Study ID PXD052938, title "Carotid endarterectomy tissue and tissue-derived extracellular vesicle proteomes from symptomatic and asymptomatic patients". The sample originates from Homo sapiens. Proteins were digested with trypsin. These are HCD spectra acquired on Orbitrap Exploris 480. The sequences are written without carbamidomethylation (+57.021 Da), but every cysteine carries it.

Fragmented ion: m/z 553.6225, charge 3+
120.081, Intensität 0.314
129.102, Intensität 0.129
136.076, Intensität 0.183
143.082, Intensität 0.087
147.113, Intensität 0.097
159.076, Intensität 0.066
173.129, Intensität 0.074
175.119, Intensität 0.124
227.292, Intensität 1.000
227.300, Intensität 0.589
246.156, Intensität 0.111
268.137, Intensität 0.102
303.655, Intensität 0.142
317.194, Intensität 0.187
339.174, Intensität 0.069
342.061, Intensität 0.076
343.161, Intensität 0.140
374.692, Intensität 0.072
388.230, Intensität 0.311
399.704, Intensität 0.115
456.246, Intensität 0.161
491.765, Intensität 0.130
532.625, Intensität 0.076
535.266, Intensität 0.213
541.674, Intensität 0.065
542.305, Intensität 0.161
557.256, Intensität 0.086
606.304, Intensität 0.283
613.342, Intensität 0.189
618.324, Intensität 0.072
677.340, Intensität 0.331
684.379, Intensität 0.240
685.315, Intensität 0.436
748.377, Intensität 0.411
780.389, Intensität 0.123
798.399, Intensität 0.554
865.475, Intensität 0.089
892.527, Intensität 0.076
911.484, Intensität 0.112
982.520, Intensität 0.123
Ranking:
  TPTQEQLLAAAM[Oxidation]AAAR (near certain)
Modified residues: oxidation on M12 | Elemental formula: C69H119N21O24S | Monoisotopic mass: 1657.8458 Da | Precursor mass error: -0.1 ppm | Matched intensity: 56% | Bond coverage: 11 of 15 | Protein: Adipocyte enhancer-binding protein 1 (AEBP1, Q8IUX7) | Protein positions: 778-793 | Species: Homo sapiens
Fragment ions: 798.399 (b7); 685.315 (b6); 748.377 (y8); 677.340 (y7); 388.230 (y4); 606.304 (y6); 684.379 (y8-CH4SO); 535.266 (y5); 613.342 (y7-CH4SO); 317.194 (y3); 542.305 (y6-CH4SO); 303.655 (y6^2); 175.119 (y1); 780.389 (b7-H2O); 982.520 (b9); 911.484 (b8); 246.156 (y2); 268.137 (y5^2); 143.082 (internal AA); 557.256 (b5); 374.692 (y8^2); 339.174 (y7^2)